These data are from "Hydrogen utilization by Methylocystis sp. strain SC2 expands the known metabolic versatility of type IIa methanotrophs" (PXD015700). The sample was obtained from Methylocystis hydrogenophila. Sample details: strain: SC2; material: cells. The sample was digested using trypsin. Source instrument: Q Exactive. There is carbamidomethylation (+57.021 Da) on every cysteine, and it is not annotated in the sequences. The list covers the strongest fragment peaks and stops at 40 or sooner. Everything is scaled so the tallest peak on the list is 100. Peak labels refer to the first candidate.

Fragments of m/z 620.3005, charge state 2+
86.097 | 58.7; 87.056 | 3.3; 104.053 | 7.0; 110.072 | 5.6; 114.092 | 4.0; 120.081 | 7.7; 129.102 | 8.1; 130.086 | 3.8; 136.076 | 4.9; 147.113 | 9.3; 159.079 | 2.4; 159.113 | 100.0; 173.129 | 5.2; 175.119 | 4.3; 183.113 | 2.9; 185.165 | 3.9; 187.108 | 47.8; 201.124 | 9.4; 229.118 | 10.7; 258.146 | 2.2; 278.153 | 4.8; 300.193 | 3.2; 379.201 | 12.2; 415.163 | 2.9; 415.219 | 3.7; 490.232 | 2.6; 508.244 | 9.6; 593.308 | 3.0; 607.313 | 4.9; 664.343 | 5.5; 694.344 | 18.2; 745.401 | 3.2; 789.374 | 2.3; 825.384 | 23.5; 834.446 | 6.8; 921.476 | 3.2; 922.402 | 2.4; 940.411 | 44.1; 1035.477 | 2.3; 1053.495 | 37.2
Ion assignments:
| m/z | ion |
|---|---|
| 147.113 | y1 |
| 278.153 | y2 |
| 379.201 | y3 |
| 508.244 | y4 |
| 607.313 | y5 |
| 694.344 | y6 |
| 825.384 | y7 |
| 940.411 | y8 |
| 1053.495 | y9 |
| 187.108 | b2 |
| 300.193 | b3 |
| 415.219 | b4 |
| 129.102 | y1-H2O |
| 130.086 | y1-NH3 |
| 490.232 | y4-H2O |
| 922.402 | y8-H2O |
| 1035.477 | y9-H2O |
| 159.113 | a2 |
| 201.124 | internal ID-CO |
| 229.118 | internal ID |
| 86.097 | immonium L/I |
| 104.053 | immonium M |
First choice: SVIDMSVETMK 99%
Modified residues: none | Calculated monoisotopic mass: 1238.5887 Da | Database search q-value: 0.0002 | Protein: 4-hydroxy-tetrahydrodipicolinate synthase (dapA, A0A3G8M6E5) | Measured neutral mass: 1238.586 Da